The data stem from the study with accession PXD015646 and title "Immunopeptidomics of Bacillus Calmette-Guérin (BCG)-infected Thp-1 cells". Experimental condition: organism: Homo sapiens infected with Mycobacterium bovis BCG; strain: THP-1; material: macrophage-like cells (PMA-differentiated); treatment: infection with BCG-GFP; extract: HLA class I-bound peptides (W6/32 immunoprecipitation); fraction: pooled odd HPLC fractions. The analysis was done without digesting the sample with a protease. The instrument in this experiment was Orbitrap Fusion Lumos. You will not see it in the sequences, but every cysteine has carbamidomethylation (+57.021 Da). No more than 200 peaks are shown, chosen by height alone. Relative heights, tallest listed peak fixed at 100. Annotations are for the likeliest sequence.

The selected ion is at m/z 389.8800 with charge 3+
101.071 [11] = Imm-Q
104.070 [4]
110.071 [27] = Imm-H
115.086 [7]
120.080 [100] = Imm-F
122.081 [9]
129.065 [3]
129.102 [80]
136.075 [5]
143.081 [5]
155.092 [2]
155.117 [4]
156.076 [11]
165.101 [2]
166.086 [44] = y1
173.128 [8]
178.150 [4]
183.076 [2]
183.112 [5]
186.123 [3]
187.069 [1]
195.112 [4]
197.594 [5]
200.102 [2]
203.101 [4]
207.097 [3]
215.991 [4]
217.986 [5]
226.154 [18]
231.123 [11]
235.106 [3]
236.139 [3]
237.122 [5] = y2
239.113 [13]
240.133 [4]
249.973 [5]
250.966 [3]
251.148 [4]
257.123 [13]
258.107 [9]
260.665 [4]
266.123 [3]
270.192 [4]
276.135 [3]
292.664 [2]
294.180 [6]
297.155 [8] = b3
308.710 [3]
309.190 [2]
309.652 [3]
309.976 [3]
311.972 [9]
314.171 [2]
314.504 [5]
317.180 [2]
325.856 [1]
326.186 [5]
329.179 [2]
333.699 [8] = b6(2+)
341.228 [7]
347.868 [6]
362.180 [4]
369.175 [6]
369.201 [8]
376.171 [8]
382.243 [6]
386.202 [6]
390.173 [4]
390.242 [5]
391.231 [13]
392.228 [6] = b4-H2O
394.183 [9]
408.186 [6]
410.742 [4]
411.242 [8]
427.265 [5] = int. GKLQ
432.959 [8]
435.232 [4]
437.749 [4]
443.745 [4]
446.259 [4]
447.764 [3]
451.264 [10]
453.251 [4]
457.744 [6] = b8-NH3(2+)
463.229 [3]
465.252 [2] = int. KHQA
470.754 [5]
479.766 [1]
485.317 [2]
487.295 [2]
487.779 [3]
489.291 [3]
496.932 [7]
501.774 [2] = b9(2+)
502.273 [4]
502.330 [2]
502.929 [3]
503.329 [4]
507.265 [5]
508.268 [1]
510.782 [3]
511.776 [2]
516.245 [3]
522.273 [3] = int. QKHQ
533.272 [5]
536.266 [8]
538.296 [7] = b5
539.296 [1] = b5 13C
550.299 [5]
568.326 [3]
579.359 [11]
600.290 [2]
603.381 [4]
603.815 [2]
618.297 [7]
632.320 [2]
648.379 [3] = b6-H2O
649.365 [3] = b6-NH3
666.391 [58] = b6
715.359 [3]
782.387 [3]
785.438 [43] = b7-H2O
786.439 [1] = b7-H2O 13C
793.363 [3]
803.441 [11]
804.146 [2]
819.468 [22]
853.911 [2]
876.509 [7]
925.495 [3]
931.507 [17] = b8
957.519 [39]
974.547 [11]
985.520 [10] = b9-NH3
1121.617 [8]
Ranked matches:
  (-17.03)-QGKLQKHQAF (secure, 98%)
Modified residues: cyclisation to pyroglutamate on the N-terminus
Chemical formula: C53H82N16O14
Calculated mass: 1166.6196 Da
Precursor error: -1.3 ppm
Share of listed intensity explained: 35%
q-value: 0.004
Protein: Spectrin alpha chain, non-erythrocytic 1 (SPTAN1, Q13813)
Observed mass: 1166.618 Da
Residues whose order the peaks leave open: Q1-K3, L4-Q5, H7-Q8